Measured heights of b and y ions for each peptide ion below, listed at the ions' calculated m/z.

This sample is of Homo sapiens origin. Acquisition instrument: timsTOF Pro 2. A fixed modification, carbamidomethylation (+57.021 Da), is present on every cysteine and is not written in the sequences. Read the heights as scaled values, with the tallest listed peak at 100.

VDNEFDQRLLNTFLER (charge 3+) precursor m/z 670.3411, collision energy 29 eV
215.103		36 b2
329.146		7 b3
390.206		67 y6^2+
417.246		84 y3
458.188		30 b4
502.725		60 b8^2+
559.267		45 b9^2+
564.314		16 y4
581.341		26 y9^2+
605.257		29 b5
615.809		59 b10^2+
645.370		37 y10^2+
665.362		42 y5
672.831		32 b11^2+
702.883		44 y11^2+
720.284		28 b6
723.355		6 b12^2+
776.418		100 y12^2+
779.405		57 y6
840.939		79 y13^2+
853.431		55 b14^2+
892.489		27 y7
897.960		63 y14^2+
917.952		40 b15^2+
955.474		55 y15^2+
1004.443		18 b8
1005.573		17 y8
1117.527		22 b9
1344.654		15 b11

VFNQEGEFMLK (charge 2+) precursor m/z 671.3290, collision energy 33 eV
247.144		15 b2
260.197		6 y2
361.187		8 b3
391.237		10 y3
489.246		15 b4
538.306		39 y4
618.288		15 b5
667.348		18 y5
675.310		8 b6
724.370		86 y6
804.352		3 b7
853.412		82 y7
951.421		16 b8
981.471		40 y8
1082.461		2 b9
1095.514		100 y9
1195.545		4 b10
1242.582		8 y10

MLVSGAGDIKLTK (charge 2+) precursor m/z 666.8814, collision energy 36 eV
245.132		33 b2
344.200		25 b3
361.245		20 y3
431.232		22 b4
488.254		25 b5
489.340		20 y4
602.424		7 y5
717.451		15 y6
731.339		15 b8
774.472		22 y7
844.423		25 b9
845.509		15 y8
902.531		46 y9
989.563		100 y10
1085.602		3 b11
1088.631		37 y11
1201.715		3 y12

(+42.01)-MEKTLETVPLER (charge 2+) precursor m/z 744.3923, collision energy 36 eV
303.101		17 b2
431.196		17 b3
514.298		45 y4
532.244		45 b4
613.367		27 y5
645.328		54 b5
714.414		26 y6
774.370		16 b6
843.457		49 y7
875.418		13 b7
956.541		58 y8
974.486		18 b8
1057.589		100 y9
1184.623		17 b10
1185.684		16 y10
1314.726		17 y11

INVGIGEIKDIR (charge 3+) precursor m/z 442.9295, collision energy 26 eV
228.134		37 b2
288.203		75 y2
384.224		16 b4
403.230		33 y3
415.740		33 y7^2+
472.282		25 y8^2+
500.793		80 y9^2+
520.293		10 b10^2+
531.325		36 y4
550.327		50 y10^2+
576.835		20 b11^2+
607.349		51 y11^2+
644.409		17 y5
683.372		10 b7
773.452		28 y6
830.473		100 y7
943.557		17 y8
1000.579		29 y9
1099.647		22 y10

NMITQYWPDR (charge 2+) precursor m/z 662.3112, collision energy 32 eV
246.091		19 b2
359.175		28 b3
387.199		68 y3
460.222		16 b4
573.278		43 y4
588.281		13 b5
736.341		100 y5
751.344		17 b6
864.400		17 y6
937.424		10 b7
965.448		44 y7
1034.476		6 b8
1078.532		35 y8

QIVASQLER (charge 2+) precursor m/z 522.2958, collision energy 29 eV
242.150		49 b2
304.162		13 y2
417.246		9 y3
499.287		20 b5
545.304		28 y4
632.336		64 y5
703.373		100 y6
802.442		64 y7
915.526		22 y8

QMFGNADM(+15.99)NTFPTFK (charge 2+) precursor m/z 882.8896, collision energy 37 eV
492.282		100 y4
740.398		42 y6
854.441		48 y7
1116.503		68 y9
1126.429		24 b10
1505.673		58 y13

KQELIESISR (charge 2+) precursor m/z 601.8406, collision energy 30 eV
257.161		47 b2
262.151		100 y2
386.203		26 b3
462.267		21 y4
499.287		21 b4
591.310		29 y5
612.372		41 b5
704.394		25 y6
741.414		45 b6
817.478		30 y7
946.520		91 y8
1074.579		16 y9